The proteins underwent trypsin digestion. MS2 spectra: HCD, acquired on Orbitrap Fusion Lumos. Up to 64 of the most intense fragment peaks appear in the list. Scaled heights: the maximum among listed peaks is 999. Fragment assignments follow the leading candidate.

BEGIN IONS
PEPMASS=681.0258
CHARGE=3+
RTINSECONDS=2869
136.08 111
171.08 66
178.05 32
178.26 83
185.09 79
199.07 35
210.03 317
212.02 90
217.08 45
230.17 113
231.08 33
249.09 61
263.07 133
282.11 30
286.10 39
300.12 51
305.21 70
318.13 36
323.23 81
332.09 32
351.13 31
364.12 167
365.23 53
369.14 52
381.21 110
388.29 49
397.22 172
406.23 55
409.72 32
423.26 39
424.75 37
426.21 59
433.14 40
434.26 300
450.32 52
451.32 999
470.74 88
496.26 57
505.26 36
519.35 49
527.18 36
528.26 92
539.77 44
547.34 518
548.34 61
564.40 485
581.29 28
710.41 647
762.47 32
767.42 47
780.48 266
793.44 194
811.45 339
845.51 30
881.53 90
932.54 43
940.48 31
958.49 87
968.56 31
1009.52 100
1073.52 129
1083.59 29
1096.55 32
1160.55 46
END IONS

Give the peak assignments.
451.32 y_1 +K(tmtpro); 564.40 y_2 +I; 780.48 y_4 +TD; 881.53 y_5 +T; 968.56 y_6 +S; 1083.59 y_7 +D; 434.26 b_1 +(tmtpro)-E; 547.34 b_2 +I; 710.41 b_3 +Y; 811.45 b_4 +T; 958.49 b_5 +M(ox); 1073.52 b_6 +D; 1160.55 b_7 +S; 762.47 y_4-H2O; 793.44 b_4-H2O; 940.48 b_5-H2O; 1009.52 b_6-CH4SO; 1096.55 b_7-CH4SO; 519.35 a_2; 199.07 internal TD-H2O; 217.08 internal TD; 231.08 internal TM(ox)-H2O; 249.09 internal TM(ox); 263.07 internal M(ox)D; 300.12 internal TTD-H2O; 318.13 internal TTD; 364.12 internal TM(ox)D; 527.18 internal YTM(ox)D; 136.08 immonium Y; 305.21 intact tag

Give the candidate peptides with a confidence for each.
(tmtpro)-EIYTM(ox)DSTTDIK(tmtpro)
Certainty: 99%

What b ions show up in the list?
b1, b2, b3, b4, b5, b6 and b7.